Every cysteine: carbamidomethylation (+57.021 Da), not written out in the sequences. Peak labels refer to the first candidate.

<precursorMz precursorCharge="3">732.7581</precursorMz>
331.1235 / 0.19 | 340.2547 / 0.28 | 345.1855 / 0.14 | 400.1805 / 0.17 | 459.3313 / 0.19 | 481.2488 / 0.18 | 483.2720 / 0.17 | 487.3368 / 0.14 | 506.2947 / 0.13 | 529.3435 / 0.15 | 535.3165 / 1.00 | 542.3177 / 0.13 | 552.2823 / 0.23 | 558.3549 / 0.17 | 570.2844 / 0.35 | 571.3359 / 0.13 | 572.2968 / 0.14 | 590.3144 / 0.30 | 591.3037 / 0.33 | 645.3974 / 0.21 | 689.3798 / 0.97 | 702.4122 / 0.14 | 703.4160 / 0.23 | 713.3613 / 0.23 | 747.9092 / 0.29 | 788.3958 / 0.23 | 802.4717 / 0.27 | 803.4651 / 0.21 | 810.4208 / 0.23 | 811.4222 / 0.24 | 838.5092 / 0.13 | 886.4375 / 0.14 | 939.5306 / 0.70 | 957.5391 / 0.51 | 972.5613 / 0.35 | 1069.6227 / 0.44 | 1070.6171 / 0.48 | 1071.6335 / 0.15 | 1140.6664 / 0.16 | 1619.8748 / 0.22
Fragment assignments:
331.12 → int(NSE)
340.25 → b(3)
459.33 → a(4)
487.34 → b(4)
535.32 → y(10)²⁺
558.35 → b(5)
572.30 → y(5)-H2O
590.31 → y(5)
645.40 → b(6)
689.38 → y(6)
702.41 → b(7)
802.47 → y(7)
939.53 → b(10)-H2O
957.54 → b(10)
972.56 → y(9)
1069.62 → y(10)
1070.62 → y(10) 13C
1140.67 → y(11)
Peptide call: IILFASGPGTVAPGLIVNSELK 99%
PTMs: none | Chemical formula: C102H170N24O29 | Calculated mass: 2195.2566 Da | Precursor error: -1.9 ppm | Bond coverage: 12 of 21 | Protein: Protein transport protein SEC23 (SEC23, P15303) | Protein positions: 284-305 | Species: Saccharomyces cerevisiae | Residues the ladder does not order: P8-T10, G14-L15, N18-K22

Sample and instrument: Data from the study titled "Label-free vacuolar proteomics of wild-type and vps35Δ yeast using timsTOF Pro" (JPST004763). The sample analysed here came from Saccharomyces cerevisiae. Sample details: strain: BY4741; material: isolated vacuoles; genotype: vps35 deletion; time: stationary phase. Proteolysis: trypsin. Spectrometer: timsTOF Pro.